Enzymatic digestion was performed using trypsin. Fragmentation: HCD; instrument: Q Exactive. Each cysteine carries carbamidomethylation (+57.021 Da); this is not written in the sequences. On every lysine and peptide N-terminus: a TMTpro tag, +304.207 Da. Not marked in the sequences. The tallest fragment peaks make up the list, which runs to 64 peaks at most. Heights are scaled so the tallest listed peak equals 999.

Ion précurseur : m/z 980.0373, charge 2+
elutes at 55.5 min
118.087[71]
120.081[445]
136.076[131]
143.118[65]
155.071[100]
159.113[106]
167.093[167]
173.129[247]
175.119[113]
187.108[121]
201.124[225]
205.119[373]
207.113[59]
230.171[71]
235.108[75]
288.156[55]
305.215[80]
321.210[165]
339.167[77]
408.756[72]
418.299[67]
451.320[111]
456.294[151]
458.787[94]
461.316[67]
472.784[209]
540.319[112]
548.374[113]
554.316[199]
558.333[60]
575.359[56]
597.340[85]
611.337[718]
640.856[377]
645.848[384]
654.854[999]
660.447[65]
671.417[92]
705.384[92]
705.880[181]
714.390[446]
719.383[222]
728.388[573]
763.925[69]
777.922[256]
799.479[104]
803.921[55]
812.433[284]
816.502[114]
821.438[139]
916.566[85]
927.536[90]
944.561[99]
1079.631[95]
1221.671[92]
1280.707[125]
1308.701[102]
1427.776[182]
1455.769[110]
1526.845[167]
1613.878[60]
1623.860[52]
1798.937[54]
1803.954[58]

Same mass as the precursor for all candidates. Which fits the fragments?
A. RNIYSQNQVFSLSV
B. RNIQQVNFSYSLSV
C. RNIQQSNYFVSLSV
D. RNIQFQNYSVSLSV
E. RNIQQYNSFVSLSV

E, i.e. RNIQQYNSFVSLSV.

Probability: 0.99
Annotated peaks:
118.087,y1
205.119,y2
461.316,b1
575.359,b2
816.502,b4
944.561,b5
1221.671,b7
611.337,b7^2
1308.701,b8
654.854,b8^2
1455.769,b9
728.388,b9^2
777.922,b10^2
821.438,b11^2
187.108,y2-H2O
558.333,b2-NH3
671.417,b3-NH3
799.479,b4-NH3
927.536,b5-NH3
645.848,b8-H2O^2
719.383,b9-H2O^2
1623.860,b11-H2O
812.433,b11-H2O^2
660.447,a3
916.566,a5
1280.707,a8
1427.776,a9
173.129,int. SL-CO
201.124,int. SL
207.113,int. SF-CO
235.108,int. SF
288.156,int. SLS
120.081,F immonium
136.076,Y immonium
305.215,tag ion